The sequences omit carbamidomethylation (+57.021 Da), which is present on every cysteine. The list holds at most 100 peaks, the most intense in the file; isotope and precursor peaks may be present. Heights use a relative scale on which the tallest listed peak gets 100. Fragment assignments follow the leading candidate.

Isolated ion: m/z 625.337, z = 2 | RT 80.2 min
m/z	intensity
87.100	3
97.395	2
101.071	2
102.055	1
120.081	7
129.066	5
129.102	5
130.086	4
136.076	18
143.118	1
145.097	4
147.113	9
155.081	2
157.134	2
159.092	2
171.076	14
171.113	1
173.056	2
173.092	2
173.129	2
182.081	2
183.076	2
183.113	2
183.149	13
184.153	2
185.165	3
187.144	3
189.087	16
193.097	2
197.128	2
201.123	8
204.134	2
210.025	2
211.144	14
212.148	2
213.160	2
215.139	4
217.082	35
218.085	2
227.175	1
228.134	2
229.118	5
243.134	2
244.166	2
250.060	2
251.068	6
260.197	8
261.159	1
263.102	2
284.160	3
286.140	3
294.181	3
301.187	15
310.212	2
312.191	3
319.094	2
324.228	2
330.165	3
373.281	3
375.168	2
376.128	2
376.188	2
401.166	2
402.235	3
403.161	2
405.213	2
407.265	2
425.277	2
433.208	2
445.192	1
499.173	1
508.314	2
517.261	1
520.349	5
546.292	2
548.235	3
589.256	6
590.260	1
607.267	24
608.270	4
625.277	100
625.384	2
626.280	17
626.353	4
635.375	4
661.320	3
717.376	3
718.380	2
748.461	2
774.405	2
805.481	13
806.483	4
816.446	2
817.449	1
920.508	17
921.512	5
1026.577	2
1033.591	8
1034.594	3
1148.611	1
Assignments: 217.082 = b2+ | 920.508 = y8+ | 189.087 = a2+ | 805.481 = y7+ | 147.113 = y1+ | 1033.591 = y9+ | 260.197 = y2+ | 120.081 = imm(F) | 129.102 = y1-H2O+ | 921.512 = y8+ 13C | 520.349 = y4+ | 130.086 = y1-NH3+ | 635.375 = y5+ | 806.483 = y7+ 13C | 373.281 = y3+ | 330.165 = b3+ | 1034.594 = y9+ 13C | 286.140 = int(LDG) | 433.208 = int(GLDF) | 401.166 = int(DLDG) | 376.188 = int(LDF) | 748.461 = y6+ | 218.085 = b2+ 13C | 445.192 = b4+ | 1148.611 = y10+
Peptide call: TDLDGLDFILK (very strong)
Elemental formula: C57H92N12O19
Share of listed intensity explained: 30%
Observed mass: 1248.659 Da

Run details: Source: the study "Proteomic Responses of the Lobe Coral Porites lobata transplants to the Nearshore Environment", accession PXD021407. The sample originates from Porites lobata. Conditions of this sample: material: coral fragment; extract: host S9 post-mitochondrial protein fraction, tryptic digest. Digestion: trypsin. Spectra were recorded on Q Exactive using HCD fragmentation.